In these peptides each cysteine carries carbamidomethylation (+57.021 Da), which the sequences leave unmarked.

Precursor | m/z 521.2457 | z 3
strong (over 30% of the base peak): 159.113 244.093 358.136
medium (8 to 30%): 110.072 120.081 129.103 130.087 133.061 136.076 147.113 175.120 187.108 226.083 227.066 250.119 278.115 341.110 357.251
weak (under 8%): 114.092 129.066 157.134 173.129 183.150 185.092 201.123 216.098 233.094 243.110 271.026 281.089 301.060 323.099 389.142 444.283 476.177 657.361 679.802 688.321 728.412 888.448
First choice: SVNNCVCHFSPLK
Chance of being right: 0.99
Mods: only the fixed ones
Explained intensity: 38%
Cleavages seen: 6 of 12
Organism: Homo sapiens
Peptide ends: one end was not made by the enzyme
Residues whose order the peaks leave open: S1-V2, N3-V6, H8-F9, P11-L12
Peak assignments: Imm-H 110.072, Imm-F 120.081, y1-H2O 129.103, y1-NH3 130.087, y1 147.113, a2 159.113, b2 187.108, y3 357.251, y4 444.283, y11-NH3²⁺ 679.802, y11²⁺ 688.321, y6 728.412, y7 888.448

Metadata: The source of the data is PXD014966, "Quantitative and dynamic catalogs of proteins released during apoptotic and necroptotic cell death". The sample was obtained from Homo sapiens. The sample: treatment: vehicle (DMSO); time: 7 h; method: label-free. Proteins were digested with trypsin. Fragmentation | HCD.